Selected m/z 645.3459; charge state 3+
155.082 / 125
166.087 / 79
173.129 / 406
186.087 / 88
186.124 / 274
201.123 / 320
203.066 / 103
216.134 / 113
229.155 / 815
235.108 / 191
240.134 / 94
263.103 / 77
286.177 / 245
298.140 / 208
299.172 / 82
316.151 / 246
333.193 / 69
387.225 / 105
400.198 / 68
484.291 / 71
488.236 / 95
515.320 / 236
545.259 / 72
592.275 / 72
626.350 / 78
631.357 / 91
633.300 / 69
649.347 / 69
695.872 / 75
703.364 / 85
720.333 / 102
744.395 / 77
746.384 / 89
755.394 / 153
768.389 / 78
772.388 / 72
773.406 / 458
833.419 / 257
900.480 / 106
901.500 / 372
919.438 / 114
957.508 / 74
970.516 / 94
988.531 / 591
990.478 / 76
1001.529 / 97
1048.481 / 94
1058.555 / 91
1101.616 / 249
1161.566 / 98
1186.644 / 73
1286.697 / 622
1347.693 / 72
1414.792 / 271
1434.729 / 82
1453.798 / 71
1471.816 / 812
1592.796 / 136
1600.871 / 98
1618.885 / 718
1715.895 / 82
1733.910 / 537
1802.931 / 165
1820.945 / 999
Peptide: LSDFGKGQLSKEEKTGPL (99%)
PTMs: none
Elemental formula: C85H140N22O29
Calculated monoisotopic mass: 1933.0157 Da
Protein match: NUC153 domain-containing protein (CELE_F58B3.4, Q20969)
Location: 244-261
Measured neutral mass: 1933.016 Da
Order not shown by the fragments: G7-Q8
What each peak is: 1820.95 [y17] | 229.16 [y2] | 1471.82 [y14] | 1618.89 [y15] | 1286.70 [y12] | 988.53 [y9] | 1733.91 [y16] | 773.41 [y7] | 173.13 [a2] | 901.50 [y8] | 201.12 [b2] | 186.12 [internal GK] | 1414.79 [y13] | 833.42 [b8] | 1101.62 [y10] | 316.15 [b3] | 286.18 [y3] | 515.32 [y5] | 298.14 [b3-H2O] | 235.11 [internal DF-CO] | 1802.93 [b17] | 755.39 [y7-H2O] | 155.08 [internal GP] | 216.13 [internal SK] | 387.23 [y4] | 203.07 [internal SD] | 1600.87 [y15-H2O] | 488.24 [internal EEKT] | 970.52 [y9-H2O] | 186.09 [internal GQ] | 1715.90 [y16-H2O] | 299.17 [internal GQL] | 626.35 [y6-H2O] | 263.10 [internal DF] | 1453.80 [y14-H2O] | 333.19 [internal FGK]

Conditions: The sample material stems from Caenorhabditis elegans. Recorded for this sample: strain: syp-4::ha(ie29); gfp::cosa-1(meIs8); genotype: HA-tagged SYP-4, GFP-tagged COSA-1; material: meiotic nuclei from germline; time: young adult (48 hours after L1); medium: peptone-enriched nematode growth medium with E. coli OP50; treatment: bait: anti-HA antibody (SYP-4::HA); extract: anti-HA immunoprecipitation, in-gel digestion. The digesting enzyme was chymotrypsin.